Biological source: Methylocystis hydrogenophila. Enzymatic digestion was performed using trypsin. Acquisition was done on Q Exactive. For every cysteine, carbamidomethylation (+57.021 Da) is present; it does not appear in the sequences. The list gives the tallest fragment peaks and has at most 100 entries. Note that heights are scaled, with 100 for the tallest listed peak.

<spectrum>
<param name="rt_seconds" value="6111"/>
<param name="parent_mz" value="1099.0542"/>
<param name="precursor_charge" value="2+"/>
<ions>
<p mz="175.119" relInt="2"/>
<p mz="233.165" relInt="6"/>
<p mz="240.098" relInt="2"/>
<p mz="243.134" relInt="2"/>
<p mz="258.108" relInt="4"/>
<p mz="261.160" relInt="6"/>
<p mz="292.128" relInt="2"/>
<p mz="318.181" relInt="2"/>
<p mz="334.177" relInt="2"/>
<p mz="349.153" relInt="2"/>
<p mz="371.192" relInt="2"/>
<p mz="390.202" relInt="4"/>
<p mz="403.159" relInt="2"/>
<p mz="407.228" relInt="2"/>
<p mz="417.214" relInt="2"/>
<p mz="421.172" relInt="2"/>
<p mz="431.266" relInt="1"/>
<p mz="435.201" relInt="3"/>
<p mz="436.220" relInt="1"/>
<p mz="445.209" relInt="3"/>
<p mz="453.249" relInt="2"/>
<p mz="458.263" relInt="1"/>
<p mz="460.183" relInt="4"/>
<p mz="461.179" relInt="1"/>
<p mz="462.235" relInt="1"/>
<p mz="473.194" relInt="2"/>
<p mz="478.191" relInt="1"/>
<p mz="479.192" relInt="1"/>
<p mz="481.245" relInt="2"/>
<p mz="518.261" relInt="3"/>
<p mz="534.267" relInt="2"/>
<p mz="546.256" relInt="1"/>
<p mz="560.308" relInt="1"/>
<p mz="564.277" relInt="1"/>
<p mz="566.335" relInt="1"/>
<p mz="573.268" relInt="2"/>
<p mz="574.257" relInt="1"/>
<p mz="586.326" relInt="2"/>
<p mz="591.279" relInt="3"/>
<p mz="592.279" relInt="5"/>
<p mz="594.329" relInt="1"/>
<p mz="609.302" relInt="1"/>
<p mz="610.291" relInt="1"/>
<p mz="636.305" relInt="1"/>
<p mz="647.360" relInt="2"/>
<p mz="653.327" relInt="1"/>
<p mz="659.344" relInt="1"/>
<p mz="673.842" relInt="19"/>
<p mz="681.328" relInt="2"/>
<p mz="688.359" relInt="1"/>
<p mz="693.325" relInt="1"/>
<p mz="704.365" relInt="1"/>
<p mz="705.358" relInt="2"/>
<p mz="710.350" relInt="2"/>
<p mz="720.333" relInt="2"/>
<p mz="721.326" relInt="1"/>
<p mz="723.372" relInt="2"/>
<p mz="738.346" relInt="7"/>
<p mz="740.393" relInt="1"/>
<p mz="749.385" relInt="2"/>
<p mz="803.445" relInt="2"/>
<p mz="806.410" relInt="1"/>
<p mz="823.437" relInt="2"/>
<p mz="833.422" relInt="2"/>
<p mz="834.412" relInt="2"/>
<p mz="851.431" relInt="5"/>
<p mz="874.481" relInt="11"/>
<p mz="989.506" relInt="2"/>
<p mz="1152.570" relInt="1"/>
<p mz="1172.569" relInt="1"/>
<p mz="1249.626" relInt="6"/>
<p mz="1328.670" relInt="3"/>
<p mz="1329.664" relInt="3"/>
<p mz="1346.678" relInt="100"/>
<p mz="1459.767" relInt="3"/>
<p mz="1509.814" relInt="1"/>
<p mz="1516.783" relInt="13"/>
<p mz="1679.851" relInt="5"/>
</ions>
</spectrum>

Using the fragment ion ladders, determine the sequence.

Given a precursor m/z of 1099.0542 and a charge of 2+, the neutral mass equals 2196.094 Da.

y series, read from the C-terminus, starting from water plus a proton (19.018):
y1 175.119: +156.101 = R
y3 435.201: +260.082 = perhaps E + M (order unknown)
y4 534.267: +99.066 = V
y5 647.360: +113.093 = L/I
y(n) 803.445: +156.085 = perhaps R, or G + V (order unknown)
y(n) 874.481: +71.036 = A
y(n) 989.506: +115.025 = D
y(n) 1152.570: +163.064 = Y
y(n) 1249.626: +97.056 = P
y(n) 1346.678: +97.052 = P
y(n) 1459.767: +113.089 = L/I
y(n) 1516.783: +57.016 = G
y(n) 1679.851: +163.068 = Y
MH+ minus the last y ion: 517.25 = an open gap

b series, N-terminal residue first, counted from a proton (1.007):
b2 261.160: +260.153 = perhaps F + L/I (order unknown)
b3 390.202: +129.042 = E
b4 518.261: +128.059 = Q
b5 681.328: +163.067 = Y
b6 738.346: +57.018 = G
b7 851.431: +113.085 = L/I

Together the steps give <gap 260.153>EQYGLPPYDA<gap 156.085>LV<gap 260.082>R, with each open stretch written as its mass. Read L as L or I.

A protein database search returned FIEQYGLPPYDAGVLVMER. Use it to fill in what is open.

260.153 Da is FI, whose residues add up to 260.152.
156.085 Da is GV, whose residues add up to 156.090.
260.082 Da is ME, whose residues add up to 260.083.
The whole peptide comes to 2196.093 Da, against 2196.094 measured.

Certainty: 99%
Annotated peaks:
| m/z | ion |
|---|---|
| 175.12 | y1 |
| 435.20 | y3 |
| 534.27 | y4 |
| 647.36 | y5 |
| 803.45 | y7 |
| 874.48 | y8 |
| 989.51 | y9 |
| 1152.57 | y10 |
| 1249.63 | y11 |
| 1346.68 | y12 |
| 673.84 | y12++ |
| 1459.77 | y13 |
| 1516.78 | y14 |
| 1679.85 | y15 |
| 261.16 | b2 |
| 390.20 | b3 |
| 518.26 | b4 |
| 681.33 | b5 |
| 738.35 | b6 |
| 851.43 | b7 |
| 1328.67 | y12-H2O |
| 720.33 | b6-H2O |
| 721.33 | b6-NH3 |
| 833.42 | b7-H2O |
| 233.17 | a2 |
| 653.33 | a5 |
| 710.35 | a6 |
| 823.44 | a7 |
| 240.10 | int. EQ-H2O |
| 243.13 | int. IE |
| 258.11 | int. EQ |
| 292.13 | int. QY |
| 334.18 | int. YGL |
| 349.15 | int. QYG |
| 371.19 | int. IEQ |
| 403.16 | int. EQY-H2O |
| 421.17 | int. EQY |
| 462.24 | int. QYGL |
| 478.19 | int. EQYG |
| 1329.66 | y12-H2O 13C |